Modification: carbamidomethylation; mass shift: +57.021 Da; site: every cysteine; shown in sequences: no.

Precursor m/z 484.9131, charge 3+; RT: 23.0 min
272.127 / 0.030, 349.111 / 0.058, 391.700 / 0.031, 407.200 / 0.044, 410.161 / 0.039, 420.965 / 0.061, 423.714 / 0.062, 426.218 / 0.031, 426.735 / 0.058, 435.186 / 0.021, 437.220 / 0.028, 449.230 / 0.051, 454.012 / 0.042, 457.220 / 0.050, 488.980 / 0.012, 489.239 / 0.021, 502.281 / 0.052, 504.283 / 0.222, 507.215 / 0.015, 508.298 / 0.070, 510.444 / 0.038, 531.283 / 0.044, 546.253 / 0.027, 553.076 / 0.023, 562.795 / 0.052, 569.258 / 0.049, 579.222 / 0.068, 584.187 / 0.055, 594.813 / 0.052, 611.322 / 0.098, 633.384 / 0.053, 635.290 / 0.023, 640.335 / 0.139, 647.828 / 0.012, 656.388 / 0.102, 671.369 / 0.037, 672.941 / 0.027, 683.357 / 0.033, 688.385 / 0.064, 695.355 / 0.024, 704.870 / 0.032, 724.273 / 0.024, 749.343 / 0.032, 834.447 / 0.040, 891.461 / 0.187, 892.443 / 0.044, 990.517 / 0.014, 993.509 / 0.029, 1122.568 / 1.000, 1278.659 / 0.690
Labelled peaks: y5 (688.385), y8^2+ +VGY (504.283), y9 +D (1122.568), y10^2+ +V (611.322), y11 +G (1278.659), y12^2+ +S (683.357), y4-NH3 (508.298), y5-NH3 (671.369), y7-NH3 (891.461), y8-NH3 (990.517), internal DVGY (435.186)
Likeliest peptide: SSGVDVGYYPRPR [0.99]
Mods: none
Molecular formula: C64H97N19O20
Mass error: +1.2 ppm
Bond coverage: 6 of 12
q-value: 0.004
Cleavage: one end was not made by the enzyme

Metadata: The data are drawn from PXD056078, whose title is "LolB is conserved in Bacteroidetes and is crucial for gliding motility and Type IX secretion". The biological material was derived from Flavobacterium johnsoniae. Enzyme: trypsin. Spectrometer: timsTOF Pro.